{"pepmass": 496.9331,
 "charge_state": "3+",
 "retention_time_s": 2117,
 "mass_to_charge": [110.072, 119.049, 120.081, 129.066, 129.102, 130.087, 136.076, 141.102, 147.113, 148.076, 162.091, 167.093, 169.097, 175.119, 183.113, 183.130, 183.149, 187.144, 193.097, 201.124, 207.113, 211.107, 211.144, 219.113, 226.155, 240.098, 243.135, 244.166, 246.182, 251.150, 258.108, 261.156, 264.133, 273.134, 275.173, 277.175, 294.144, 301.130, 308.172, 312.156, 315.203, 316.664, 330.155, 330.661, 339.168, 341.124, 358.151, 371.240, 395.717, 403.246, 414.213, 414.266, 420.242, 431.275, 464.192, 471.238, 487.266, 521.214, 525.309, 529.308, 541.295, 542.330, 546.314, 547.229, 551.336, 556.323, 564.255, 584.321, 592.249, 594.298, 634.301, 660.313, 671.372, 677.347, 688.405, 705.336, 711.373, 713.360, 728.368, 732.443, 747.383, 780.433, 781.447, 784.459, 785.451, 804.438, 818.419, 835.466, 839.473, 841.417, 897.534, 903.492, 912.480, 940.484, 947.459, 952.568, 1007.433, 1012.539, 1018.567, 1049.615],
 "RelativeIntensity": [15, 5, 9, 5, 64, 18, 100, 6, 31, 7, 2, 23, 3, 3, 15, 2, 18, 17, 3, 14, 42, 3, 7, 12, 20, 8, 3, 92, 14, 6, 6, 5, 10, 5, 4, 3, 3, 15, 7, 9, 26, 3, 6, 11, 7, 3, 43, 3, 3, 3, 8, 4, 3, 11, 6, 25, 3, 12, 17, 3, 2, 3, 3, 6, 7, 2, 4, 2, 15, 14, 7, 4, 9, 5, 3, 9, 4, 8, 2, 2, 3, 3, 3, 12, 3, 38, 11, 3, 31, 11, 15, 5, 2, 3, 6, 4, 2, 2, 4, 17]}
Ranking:
* AYYH[+57.0215]LLEQVAPK: 45%
* [+57.0215]-AYYHLLEQVAPK: 45%
Organism: Mus musculus; Measured neutral mass: 1487.777 Da
Identified fragments (best match):
m/z 147.113: y1
m/z 244.166: y2
m/z 315.203: y3
m/z 542.330: y5
m/z 671.372: y6
m/z 784.459: y7
m/z 897.534: y8
m/z 546.314: y9++
m/z 592.249: b4
m/z 705.336: b5
m/z 818.419: b6
m/z 947.459: b7
m/z 129.102: y1-H2O
m/z 130.087: y1-NH3
m/z 226.155: y2-H2O
m/z 525.309: y5-NH3
m/z 207.113: a2
m/z 564.255: a4
m/z 471.238: int YH[+57.0215]L
m/z 521.214: int YYH[+57.0215]
m/z 584.321: int YH[+57.0215]LL
m/z 634.301: int YYH[+57.0215]L
m/z 110.072: imm. H
m/z 136.076: imm. Y

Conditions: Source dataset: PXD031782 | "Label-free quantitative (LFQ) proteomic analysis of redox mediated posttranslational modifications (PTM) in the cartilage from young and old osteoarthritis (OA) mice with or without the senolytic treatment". The origin of the sample is Mus musculus. Conditions of this sample: strain: C57BL/6; material: knee joint cartilage; health: osteoarthritis (anterior cruciate ligament transection). The protease here was trypsin. Instrument | Q Exactive HF.